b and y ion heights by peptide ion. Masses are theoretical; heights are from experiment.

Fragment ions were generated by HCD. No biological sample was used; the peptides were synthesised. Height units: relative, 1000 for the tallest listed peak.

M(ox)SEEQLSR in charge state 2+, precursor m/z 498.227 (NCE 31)
175.119,500(y1)  235.075,525(b2)  262.151,549(y2)  364.117,157(b3)  375.235,657(y3)  503.294,578(y4)
632.336,1000(y5)  761.379,818(y6)  848.411,429(y7)

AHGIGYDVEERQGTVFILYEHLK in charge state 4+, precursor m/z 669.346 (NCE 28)
147.113,300(y1)  209.103,465(b2)  260.197,144(y2)  266.125,130(b3)  379.209,111(b4)  397.256,134(y3)
401.727,182(y6++)  436.230,71(b5)  458.269,84(y7++)  505.239,73(b14+++)  526.298,223(y4)  531.803,133(y8++)
581.337,91(y9++)  599.294,78(b6)  621.332,58(y15+++)  654.355,315(y16+++)  660.372,109(y11++)  689.362,922(y5)
692.697,57(y17+++)  714.321,92(b7)  757.355,443(b14++)  802.446,978(y6)  802.451,978(y13++)  803.753,60(y20+++)
806.889,836(b15++)  822.760,52(y21+++)  866.973,81(y14++)  880.424,1000(b16++)  915.530,247(y7)  936.966,256(b17++)
1062.598,162(y8)  1148.584,78(y19++)

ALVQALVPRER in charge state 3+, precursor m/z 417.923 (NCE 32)
175.119,143(y1)  185.128,325(b2)  279.161,90(y4++)  284.197,28(b3)  304.162,17(y2)  328.696,68(y5++)
385.238,85(y6++)  412.255,43(b4)  420.756,453(y7++)  460.263,5(y3)  484.785,814(y8++)  534.320,1000(y9++)
557.315,187(y4)  590.862,68(y10++)  656.384,58(y5)  769.468,45(y6)  840.505,76(y7)  968.564,7(y8)

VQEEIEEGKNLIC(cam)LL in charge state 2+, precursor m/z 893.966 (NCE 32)
228.134,1000(b2)  245.186,325(y2)  357.177,380(b3)  405.217,599(y3)  486.219,475(b4)  578.778,72(b10++)
599.304,96(b5)  635.320,79(b11++)  728.346,87(b6)  857.389,74(b7)  930.544,243(y8)  1042.505,271(b9)
1059.587,67(y9)  1156.548,110(b10)  1188.629,101(y10)  1269.632,338(b11)  1382.716,275(b12)

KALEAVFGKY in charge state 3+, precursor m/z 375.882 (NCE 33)
182.081,112(y1)  200.139,123(b2)  257.637,107(y4++)  310.176,508(y2)  313.223,221(b3)  367.198,750(y3)
442.266,290(b4)  513.303,1000(b5)  514.266,676(y4)  612.372,133(b6)  613.334,66(y5)

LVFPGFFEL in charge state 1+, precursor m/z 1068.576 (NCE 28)
213.160,47(b2)  360.228,28(b3)  514.302,83(b5)  661.371,110(b6)  709.356,1000(y6)  808.439,51(b7)
856.424,431(y7)

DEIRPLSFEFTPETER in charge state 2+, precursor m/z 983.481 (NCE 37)
175.119,1000(y1)  245.077,674(b2)  304.162,81(y2)  358.161,97(b3)  405.209,476(y3)  514.262,647(b4)
631.305,451(y5)  724.399,75(b6)  726.854,86(y12++)  732.352,120(y6)  804.904,72(y13++)  861.446,966(y14++)
879.421,250(y7)  925.968,552(y15++)  958.499,107(b8)  1008.463,136(y8)  1087.542,471(b9)  1155.532,157(y9)
1234.610,97(b10)  1242.564,328(y10)  1335.658,204(b11)  1355.648,125(y11)  1452.701,979(y12)  1561.753,94(b13)

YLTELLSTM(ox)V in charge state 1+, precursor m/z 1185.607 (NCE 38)
265.122,467(y2)  277.155,1000(b2)  366.169,198(y3)  378.202,452(b3)  507.245,441(b4)  620.329,149(b5)

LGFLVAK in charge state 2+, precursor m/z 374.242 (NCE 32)
147.113,1000(y1)  171.113,217(b2)  218.150,634(y2)  317.218,412(y3)  318.181,850(b3)  430.302,219(y4)
530.334,48(b5)  577.371,137(y5)  601.371,52(b6)  634.392,643(y6)

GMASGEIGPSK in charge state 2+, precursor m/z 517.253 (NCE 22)
147.113,23(y1)  189.069,446(b2)  234.145,6(y2)  260.106,246(b3)  331.198,73(y3)  347.138,104(b4)
387.703,23(y8++)  388.219,199(y4)  404.160,19(b5)  423.222,242(y9++)  488.742,40(y10++)  501.303,106(y5)
533.202,31(b6)  630.346,53(y6)  646.286,71(b7)  687.367,333(y7)  703.308,26(b8)  774.399,618(y8)
845.436,1000(y9)  887.393,14(b10)

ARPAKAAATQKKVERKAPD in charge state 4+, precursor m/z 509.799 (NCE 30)
134.045,1000(y1)  231.098,280(y2)  298.187,434(b6++)  333.706,224(b7++)  369.224,80(b8++)  396.235,358(b4)
408.251,146(b12+++)  441.274,190(b13+++)  471.772,115(y8++)  504.955,957(y14+++)  524.330,554(b5)  536.322,106(b15+++)
602.699,425(b17+++)  650.373,461(y11++)  685.891,739(y12++)  721.410,745(y13++)  756.928,477(y14++)  814.442,124(y7)
942.537,96(y8)

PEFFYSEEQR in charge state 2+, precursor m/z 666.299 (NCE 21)
175.119,48(y1)  227.103,836(b2)  303.178,139(y2)  374.171,472(b3)  406.183,21(y6++)  432.220,86(y3)
521.239,288(b4)  553.251,67(y8++)  561.263,115(y4)  617.772,22(y9++)  648.295,548(y5)  684.303,252(b5)
771.335,50(b6)  811.358,687(y6)  900.377,38(b7)  958.427,533(y7)  1029.420,70(b8)  1105.495,1000(y8)
1157.479,34(b9)  1234.537,147(y9)

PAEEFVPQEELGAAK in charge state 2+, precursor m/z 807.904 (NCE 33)
147.113,145(y1)  169.097,298(b2)  298.140,313(b3)  346.208,74(y4)  427.182,239(b4)  459.293,70(y5)
574.251,282(b5)  588.335,55(y6)  673.319,68(b6)  717.378,57(y7)  942.489,1000(y9)  1041.557,152(y10)
1188.626,62(y11)  1317.668,74(y12)

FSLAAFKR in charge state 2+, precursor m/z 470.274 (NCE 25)
175.119,96(y1)  235.108,360(b2)  261.163,21(y4++)  296.682,71(y5++)  303.214,48(y2)  348.192,94(b3)
353.224,660(y6++)  396.740,534(y7++)  419.229,78(b4)  450.282,229(y3)  490.266,26(b5)  521.319,588(y4)
592.357,1000(y5)  637.334,7(b6)  705.441,665(y6)  792.473,337(y7)